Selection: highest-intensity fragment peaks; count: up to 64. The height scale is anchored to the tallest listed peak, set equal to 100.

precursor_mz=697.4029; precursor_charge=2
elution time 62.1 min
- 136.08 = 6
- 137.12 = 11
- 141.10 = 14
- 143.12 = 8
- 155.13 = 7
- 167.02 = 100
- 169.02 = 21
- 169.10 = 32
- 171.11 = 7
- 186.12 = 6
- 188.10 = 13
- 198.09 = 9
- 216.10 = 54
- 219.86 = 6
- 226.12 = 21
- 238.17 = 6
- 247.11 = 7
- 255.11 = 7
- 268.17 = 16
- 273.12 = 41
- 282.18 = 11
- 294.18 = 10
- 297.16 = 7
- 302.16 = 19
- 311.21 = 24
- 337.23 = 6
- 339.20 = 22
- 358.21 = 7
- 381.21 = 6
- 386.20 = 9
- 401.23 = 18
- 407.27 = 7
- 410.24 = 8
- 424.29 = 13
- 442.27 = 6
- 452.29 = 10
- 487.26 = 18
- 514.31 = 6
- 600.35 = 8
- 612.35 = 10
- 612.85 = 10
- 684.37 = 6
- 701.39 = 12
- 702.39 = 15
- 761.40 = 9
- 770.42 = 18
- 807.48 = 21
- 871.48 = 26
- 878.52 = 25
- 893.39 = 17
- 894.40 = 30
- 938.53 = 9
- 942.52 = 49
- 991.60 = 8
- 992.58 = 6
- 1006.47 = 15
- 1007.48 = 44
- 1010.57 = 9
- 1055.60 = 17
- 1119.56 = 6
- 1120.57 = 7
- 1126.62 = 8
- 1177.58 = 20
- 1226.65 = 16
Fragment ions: {"137.12": "y1-18", "143.12": "a2", "155.13": "y1", "171.11": "b2", "226.12": "internal-GPA", "238.17": "y2-64", "255.11": "internal-TGN-18", "268.17": "b3", "273.12": "internal-TGN", "282.18": "internal-PAL", "302.16": "y2", "311.21": "a4", "337.23": "y3-64", "339.20": "b4", "401.23": "y3", "424.29": "a5", "452.29": "b5", "612.35": "y12^2", "612.85": "y12^2 iso1", "770.42": "y7", "807.48": "y8-64", "871.48": "y8", "878.52": "y9-64", "942.52": "y9", "991.60": "y10-64", "1055.60": "y10", "1126.62": "y11"}
Best candidate: LGPALATGNVVVM(ox)K(+8) [secure, 99%]
PTMs: oxidation on M13 and a heavy SILAC label on K14
Calculated monoisotopic mass: 1392.7890 Da
Intensity explained: 43%
Bond coverage: 9 of 13
Protein match: Aldehyde dehydrogenase, mitochondrial (ALDH2, P05091)
Protein positions: 196-209
Order taken from the database: L1-G2, G8-V11

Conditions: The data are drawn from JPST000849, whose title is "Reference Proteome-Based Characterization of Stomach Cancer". This sample is of Homo sapiens origin. Experimental condition: strain: SNU-1; material: cells; health: stomach cancer; fraction: fraction 7. The digesting enzyme was trypsin. Instrument used: Q Exactive. Fragmentation used: HCD.